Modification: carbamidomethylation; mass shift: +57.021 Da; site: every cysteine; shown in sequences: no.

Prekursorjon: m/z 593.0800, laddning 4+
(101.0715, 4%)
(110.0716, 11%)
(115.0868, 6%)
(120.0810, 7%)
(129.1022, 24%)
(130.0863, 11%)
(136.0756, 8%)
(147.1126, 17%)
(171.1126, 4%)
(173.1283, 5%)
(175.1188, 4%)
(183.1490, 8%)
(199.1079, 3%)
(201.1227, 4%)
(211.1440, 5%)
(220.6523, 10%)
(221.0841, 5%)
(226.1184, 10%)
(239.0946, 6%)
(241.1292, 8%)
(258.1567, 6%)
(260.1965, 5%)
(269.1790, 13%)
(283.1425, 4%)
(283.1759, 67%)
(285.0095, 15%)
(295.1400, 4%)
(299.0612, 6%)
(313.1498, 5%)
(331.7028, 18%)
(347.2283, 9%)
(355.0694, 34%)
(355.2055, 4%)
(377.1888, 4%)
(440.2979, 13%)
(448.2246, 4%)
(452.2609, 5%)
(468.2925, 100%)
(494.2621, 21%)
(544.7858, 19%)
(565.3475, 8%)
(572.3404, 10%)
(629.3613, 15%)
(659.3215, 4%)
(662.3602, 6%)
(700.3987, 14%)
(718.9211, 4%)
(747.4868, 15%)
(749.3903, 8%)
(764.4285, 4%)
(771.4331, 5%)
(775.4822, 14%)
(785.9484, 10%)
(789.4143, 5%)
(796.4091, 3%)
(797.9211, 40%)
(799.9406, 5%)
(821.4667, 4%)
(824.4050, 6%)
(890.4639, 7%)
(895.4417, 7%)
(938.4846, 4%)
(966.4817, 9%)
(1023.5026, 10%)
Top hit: TRPLPPLPPRLECAAAGPQSLK (90%)
Calculated monoisotopic mass: 2368.3049 Da; Precursor mass error: -5.9 ppm; Matched intensity: 64%; Bonds covered: 15 of 21; Observed mass: 2368.291 Da
Ions assigned: y1 147.1126 | y2 260.1965 | y3 347.2283 | y5 572.3404 | y6 629.3613 | y7 700.3987 | y8 771.4331 | y14++ 749.3903 | y15++ 797.9211 | b2 258.1567 | b3 355.2055 | b4 468.2925 | b5 565.3475 | b5++ 283.1759 | b6++ 331.7028 | b7 775.4822 | b13++ 764.4285 | b14++ 799.9406 | y1-H2O 129.1022 | y1-NH3 130.0863 | y15-NH3++ 789.4143 | b2-NH3 241.1292 | a4 440.2979 | a7 747.4868 | internal SL-CO 173.1283 | internal PL-CO 183.1490 | internal SL 201.1227 | internal PL 211.1440 | internal PQ 226.1184 | internal PQS-H2O 295.1400 | internal PQS 313.1498 | immonium Q 101.0715

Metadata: Origin (species): Homo sapiens. Sample conditions: material: fibroblast cells; treatment: interleukin 1-beta; extract: nuclear protein fraction; method: data-dependent LC-MS/MS, Q Exactive, label-free. The protein sample was treated with trypsin for digestion. Peptide fragmentation: HCD.